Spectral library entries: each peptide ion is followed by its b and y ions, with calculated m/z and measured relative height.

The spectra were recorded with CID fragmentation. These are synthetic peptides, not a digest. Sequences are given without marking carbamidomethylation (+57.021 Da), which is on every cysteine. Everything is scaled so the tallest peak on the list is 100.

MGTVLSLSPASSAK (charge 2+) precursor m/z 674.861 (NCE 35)
> 218.150 : 1 (y2)
> 290.117 : 4 (b3)
> 305.182 : 2 (y3)
> 389.185 : 6 (b4)
> 392.214 : 4 (y4)
> 502.269 : 21 (b5)
> 560.304 : 58 (y6)
> 580.830 : 2 (y12^2)
> 589.301 : 9 (b6)
> 609.340 : 4 (y13^2)
> 647.336 : 94 (y7)
> 702.385 : 14 (b7)
> 760.420 : 40 (y8)
> 789.417 : 12 (b8)
> 847.452 : 100 (y9)
> 957.507 : 3 (b10)
> 960.536 : 53 (y10)
> 1044.539 : 2 (b11)
> 1059.604 : 6 (y11)
> 1131.571 : 4 (b12)
> 1160.652 : 1 (y12)
> 1202.609 : 9 (b13)

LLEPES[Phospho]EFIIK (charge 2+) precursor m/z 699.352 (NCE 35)
> 227.175 : 17 (b2)
> 260.197 : 7 (y2)
> 325.200 : 1 (y5^2)
> 356.218 : 29 (b3)
> 373.281 : 9 (y3)
> 453.271 : 2 (b4)
> 473.220 : 8 (y7^2)
> 520.349 : 8 (y4)
> 521.746 : 25 (y8^2)
> 582.313 : 4 (b5)
> 586.268 : 33 (y9^2)
> 642.810 : 44 (y10^2)
> 649.392 : 22 (y5)
> 749.312 : 1 (b6)
> 816.390 : 4 (y6)
> 878.354 : 2 (b7)
> 945.433 : 9 (y7)
> 1025.423 : 4 (b8)
> 1042.486 : 100 (y8)
> 1138.507 : 3 (b9)
> 1171.528 : 7 (y9)
> 1251.591 : 3 (b10)

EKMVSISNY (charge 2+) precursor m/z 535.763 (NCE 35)
> 182.081 : 15 (y1)
> 258.145 : 5 (b2)
> 296.124 : 14 (y2)
> 383.156 : 89 (y3)
> 388.205 : 2 (b7^2)
> 389.185 : 6 (b3)
> 445.226 : 8 (b8^2)
> 471.242 : 18 (y8^2)
> 488.254 : 54 (b4)
> 496.240 : 19 (y4)
> 575.286 : 7 (b5)
> 583.272 : 100 (y5)
> 682.341 : 9 (y6)
> 688.370 : 38 (b6)
> 775.402 : 9 (b7)
> 813.381 : 15 (y7)
> 889.445 : 16 (b8)
> 941.476 : 1 (y8)